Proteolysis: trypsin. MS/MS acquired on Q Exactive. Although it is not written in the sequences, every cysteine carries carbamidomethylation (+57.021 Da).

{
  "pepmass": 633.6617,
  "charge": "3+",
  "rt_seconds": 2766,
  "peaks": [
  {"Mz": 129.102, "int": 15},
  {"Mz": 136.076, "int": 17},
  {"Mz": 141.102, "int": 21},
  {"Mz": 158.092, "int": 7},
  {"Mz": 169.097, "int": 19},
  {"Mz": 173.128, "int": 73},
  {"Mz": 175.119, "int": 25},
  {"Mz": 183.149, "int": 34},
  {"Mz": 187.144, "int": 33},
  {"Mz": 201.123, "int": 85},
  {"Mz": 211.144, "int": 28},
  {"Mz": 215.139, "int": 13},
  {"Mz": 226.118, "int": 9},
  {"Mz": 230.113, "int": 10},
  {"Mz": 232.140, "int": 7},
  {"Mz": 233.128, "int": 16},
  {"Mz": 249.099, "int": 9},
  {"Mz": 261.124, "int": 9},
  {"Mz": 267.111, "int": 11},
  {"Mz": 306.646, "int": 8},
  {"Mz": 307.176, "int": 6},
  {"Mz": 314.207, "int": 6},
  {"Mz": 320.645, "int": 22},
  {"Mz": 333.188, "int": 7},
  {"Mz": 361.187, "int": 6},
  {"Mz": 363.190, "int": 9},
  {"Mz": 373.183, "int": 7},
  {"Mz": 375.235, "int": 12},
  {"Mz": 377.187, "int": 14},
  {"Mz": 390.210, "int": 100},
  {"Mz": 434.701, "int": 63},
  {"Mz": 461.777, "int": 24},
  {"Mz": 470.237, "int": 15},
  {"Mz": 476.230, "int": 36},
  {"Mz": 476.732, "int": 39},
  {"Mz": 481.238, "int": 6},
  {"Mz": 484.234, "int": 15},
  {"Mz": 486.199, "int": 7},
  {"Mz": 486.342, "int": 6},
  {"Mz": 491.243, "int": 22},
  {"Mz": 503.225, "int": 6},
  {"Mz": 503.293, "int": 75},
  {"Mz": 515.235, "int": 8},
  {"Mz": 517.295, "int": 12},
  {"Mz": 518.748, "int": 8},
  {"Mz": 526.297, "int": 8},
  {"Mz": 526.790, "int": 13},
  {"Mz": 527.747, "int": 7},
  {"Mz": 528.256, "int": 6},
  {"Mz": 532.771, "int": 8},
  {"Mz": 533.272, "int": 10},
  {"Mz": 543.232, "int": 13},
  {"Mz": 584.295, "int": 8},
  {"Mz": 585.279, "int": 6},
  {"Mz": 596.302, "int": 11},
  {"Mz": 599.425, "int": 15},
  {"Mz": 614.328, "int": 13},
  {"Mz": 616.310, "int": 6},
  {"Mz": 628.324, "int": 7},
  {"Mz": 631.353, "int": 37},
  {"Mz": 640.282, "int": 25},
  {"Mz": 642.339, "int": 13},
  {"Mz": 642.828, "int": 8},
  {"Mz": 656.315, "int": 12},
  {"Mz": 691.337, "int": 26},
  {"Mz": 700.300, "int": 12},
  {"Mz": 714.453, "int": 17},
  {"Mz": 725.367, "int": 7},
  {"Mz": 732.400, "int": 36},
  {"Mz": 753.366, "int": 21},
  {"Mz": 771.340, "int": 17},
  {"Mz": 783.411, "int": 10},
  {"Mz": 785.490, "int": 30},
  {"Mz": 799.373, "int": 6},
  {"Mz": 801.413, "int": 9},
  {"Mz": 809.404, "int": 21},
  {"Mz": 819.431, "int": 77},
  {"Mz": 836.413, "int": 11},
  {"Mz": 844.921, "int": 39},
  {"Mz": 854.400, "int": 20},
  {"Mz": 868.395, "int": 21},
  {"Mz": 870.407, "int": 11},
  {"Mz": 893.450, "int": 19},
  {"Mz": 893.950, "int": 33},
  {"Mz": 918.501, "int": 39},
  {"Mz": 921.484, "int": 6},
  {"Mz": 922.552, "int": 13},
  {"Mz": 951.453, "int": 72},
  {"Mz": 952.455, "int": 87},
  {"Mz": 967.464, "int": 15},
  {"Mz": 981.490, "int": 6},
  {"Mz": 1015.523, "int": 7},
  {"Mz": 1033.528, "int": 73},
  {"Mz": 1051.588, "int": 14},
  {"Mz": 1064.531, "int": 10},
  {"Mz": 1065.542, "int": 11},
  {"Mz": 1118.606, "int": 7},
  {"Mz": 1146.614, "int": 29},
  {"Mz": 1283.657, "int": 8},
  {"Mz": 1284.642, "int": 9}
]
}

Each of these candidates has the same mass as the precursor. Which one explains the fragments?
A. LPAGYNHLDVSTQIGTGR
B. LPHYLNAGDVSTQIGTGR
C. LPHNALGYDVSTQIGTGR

Option: A; peptide: LPAGYNHLDVSTQIGTGR. Looking at matched b and y ions, we get 21 for A, 17 for B and 17 for C.

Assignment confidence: 99%
Annotation:
136.08	Y immonium
141.10	internal-PA-CO
158.09	y1-NH3+
169.10	internal-PA
175.12	y1+
183.15	a2+
211.14	b2+
226.12	internal-PAG
230.11	internal-TQ
232.14	y2+
307.18	y6-H2O++
333.19	y3+
373.18	y4-NH3+
377.19	b7++
390.21	y4+
491.24	b9++
503.23	internal-PAGYN
503.29	y5+
528.26	internal-YNHL
584.30	b11++
614.33	y6-NH3+
616.31	b6+
631.35	y6+
640.28	internal-PAGYNH
642.34	y12++
725.37	a7+
732.40	y7+
753.37	b7+
809.40	y15++
819.43	y8+
836.41	y16-NH3++
844.92	y16++
893.45	y17++
893.95	y17++ iso1
918.50	y9+
1015.52	y10-H2O+
1033.53	y10+
1146.61	y11+